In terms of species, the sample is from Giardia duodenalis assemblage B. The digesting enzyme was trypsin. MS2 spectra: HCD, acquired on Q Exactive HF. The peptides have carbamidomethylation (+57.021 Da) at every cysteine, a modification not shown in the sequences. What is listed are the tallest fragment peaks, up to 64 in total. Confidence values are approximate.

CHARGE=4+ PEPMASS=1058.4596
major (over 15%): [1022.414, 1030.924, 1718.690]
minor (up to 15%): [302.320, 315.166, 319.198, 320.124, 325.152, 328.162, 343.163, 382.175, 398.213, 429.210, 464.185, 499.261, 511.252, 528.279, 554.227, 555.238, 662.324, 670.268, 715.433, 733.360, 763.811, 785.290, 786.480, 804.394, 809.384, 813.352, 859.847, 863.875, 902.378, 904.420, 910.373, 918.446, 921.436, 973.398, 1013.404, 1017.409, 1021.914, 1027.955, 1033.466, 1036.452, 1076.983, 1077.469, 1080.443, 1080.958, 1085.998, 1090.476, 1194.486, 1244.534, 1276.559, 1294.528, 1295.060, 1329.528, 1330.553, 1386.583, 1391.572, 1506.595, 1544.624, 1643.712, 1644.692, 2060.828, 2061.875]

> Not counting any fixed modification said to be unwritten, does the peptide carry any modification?
No, there is none to report.

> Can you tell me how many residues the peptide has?
Residues: 40.

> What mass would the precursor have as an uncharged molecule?
4229.809 Da, from (m/z − 1.00728) × 4.

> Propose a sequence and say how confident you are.
YAFGDPHNDPSQGGTVTVNNVPGSTPDDDNEDNAAYTNHK - secure

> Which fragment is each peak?
int TVN = 315.166 | int FGD = 320.124 | int VNN = 328.162 | int PGST = 343.163 | b3 = 382.175 | y3 = 398.213 | int TVNN = 429.210 | int DPHN = 464.185 | y4 = 499.261 | b5 = 554.227 | int PGSTPD = 555.238 | y5 = 662.324 | y6 = 733.360 | b15-H2O++ = 763.811 | y7 = 804.394 | b16-H2O++ = 813.352 | y15++ = 859.847 | b17-H2O++ = 863.875 | b8 = 902.378 | y16++ = 910.373 | y8 = 918.446 | y18-H2O++ = 973.398 | b9 = 1017.409 | y19-H2O++ = 1021.914 | y19-NH3++ = 1022.414 | b20-NH3++ = 1027.955 | y19++ = 1030.924 | y9 = 1033.466 | b20++ = 1036.452 | b21-H2O++ = 1076.983 | b21-NH3++ = 1077.469 | y20++ = 1080.443 | b21++ = 1085.998 | y22++ = 1194.486 | y11 = 1276.559 | b12 = 1329.528 | b13 = 1386.583 | y12 = 1391.572 | y13 = 1506.595 | b15 = 1544.624 | b16 = 1643.712 | y15 = 1718.690 | y19 = 2060.828

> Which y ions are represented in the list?
y3, y4, y5, y6, y7, y8, y9, y11, y12, y13, y15, y16, y19, y20 and y22.

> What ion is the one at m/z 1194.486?
At m/z 1194.486 the ion is y22++, which denotes the last 22 residues (NNVPGSTPDDDNEDNAAYTNHK), charge 2+.

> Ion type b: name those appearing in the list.
b3, b5, b8, b9, b12, b13, b15, b16, b20 and b21.